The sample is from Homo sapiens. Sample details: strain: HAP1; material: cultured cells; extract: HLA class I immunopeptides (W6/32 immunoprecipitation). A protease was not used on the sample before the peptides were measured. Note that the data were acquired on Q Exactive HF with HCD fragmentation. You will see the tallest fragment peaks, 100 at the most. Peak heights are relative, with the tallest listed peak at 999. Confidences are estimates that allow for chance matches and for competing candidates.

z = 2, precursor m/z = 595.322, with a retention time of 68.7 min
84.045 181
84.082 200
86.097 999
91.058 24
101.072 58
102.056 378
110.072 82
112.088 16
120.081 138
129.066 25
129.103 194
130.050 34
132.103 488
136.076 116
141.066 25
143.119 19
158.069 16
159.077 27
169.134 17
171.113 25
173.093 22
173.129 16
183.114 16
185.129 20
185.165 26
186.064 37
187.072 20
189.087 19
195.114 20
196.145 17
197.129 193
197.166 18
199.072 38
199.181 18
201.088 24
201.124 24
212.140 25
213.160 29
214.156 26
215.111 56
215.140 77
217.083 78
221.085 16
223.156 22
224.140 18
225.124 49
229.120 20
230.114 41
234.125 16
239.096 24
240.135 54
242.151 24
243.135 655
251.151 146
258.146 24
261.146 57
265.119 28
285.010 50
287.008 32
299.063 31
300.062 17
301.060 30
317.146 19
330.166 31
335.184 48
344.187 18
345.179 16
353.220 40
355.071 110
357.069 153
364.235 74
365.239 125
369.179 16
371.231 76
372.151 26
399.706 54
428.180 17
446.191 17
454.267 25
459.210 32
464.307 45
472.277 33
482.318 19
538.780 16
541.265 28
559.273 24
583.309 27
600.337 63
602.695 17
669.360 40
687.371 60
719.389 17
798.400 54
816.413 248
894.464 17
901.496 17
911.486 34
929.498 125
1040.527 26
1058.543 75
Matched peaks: y1 (132.103), y2 (261.146), b2 (258.146), b3 (371.231), b4 (472.277), b5 (600.337), b6 (687.371), b6++ (344.187), b7 (816.413), b8 (929.498), b9 (1058.543), y2-H2O (243.135), b2-H2O (240.135), b3-H2O (353.220), b4-H2O (454.267), b5-NH3 (583.309), b6-H2O (669.360), b6-H2O++ (335.184), b7-H2O (798.400), b7-H2O++ (399.706), b8-H2O (911.486), b9-H2O (1040.527), internal-SE-CO (189.087), internal-LT-H2O (197.129), internal-SE-H2O (199.072), internal-LT (215.140), internal-SE (217.083), internal-TQ (230.114), internal-TQS (317.146), internal-SEL (330.166), internal-TQSE (446.191), internal-SELE (459.210), immonium E-H2O (84.045), immonium K-NH3 (84.082), immonium L/I (86.097), immonium Q (101.072), immonium E (102.056)
Likeliest peptide: KELTQSELEL
Match confidence: 99%
PTMs: none
Chemical formula: C51H88N12O20
Calculated mass: 1188.6238 Da
Bonds covered: 8 of 9
Protein: Cyclin-D1-binding protein 1 (CCNDBP1, O95273)
Location: 351-360
Taxon: Homo sapiens
Neutral mass: 1188.629 Da
Residues the ladder does not order: K1-E2